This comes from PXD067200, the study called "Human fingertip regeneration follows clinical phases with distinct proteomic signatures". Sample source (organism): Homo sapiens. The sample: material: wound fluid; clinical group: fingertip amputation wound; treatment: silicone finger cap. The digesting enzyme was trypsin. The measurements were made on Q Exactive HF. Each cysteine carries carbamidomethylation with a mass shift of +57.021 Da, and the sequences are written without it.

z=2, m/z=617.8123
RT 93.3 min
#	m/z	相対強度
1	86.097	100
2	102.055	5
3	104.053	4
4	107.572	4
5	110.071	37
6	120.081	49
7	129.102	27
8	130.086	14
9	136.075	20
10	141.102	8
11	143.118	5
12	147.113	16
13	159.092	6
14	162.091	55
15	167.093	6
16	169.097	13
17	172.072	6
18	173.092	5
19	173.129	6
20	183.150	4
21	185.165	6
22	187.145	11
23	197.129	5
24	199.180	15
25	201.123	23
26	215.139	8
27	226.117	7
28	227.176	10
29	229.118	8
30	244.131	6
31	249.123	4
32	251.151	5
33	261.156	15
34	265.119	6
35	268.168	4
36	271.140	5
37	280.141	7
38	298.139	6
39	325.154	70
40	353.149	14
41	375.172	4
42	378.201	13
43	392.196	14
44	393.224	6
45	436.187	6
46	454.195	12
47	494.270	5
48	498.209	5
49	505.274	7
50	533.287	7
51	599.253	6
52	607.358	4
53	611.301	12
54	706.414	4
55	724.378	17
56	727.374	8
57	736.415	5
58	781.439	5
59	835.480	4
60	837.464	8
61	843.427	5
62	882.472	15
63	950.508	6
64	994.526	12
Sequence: (+26)-YYTYLIMNK (probable)
Error: -0.3 ppm; Cleavages seen: 6 of 8; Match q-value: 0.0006; Source protein: Complement C3 (C3, P01024); Taxon: Homo sapiens; Precursor neutral mass: 1233.610 Da
Peak assignments: 86.097: Imm-L/I; 104.053: Imm-M; 129.102: y1-H2O; 130.086: y1-NH3; 136.075: Imm-Y; 147.113: y1; 162.091: a1; 199.180: int. LI-CO; 227.176: int. LI; 244.131: y2-NH3; 261.156: y2; 265.119: int. YT; 325.154: a2; 353.149: b2; 375.172: y3-NH3; 378.201: int. TYL; 392.196: y3; 436.187: b3-H2O; 454.195: b3; 505.274: y4; 599.253: b4-H2O; 781.439: y6; 843.427: b6; 882.472: y7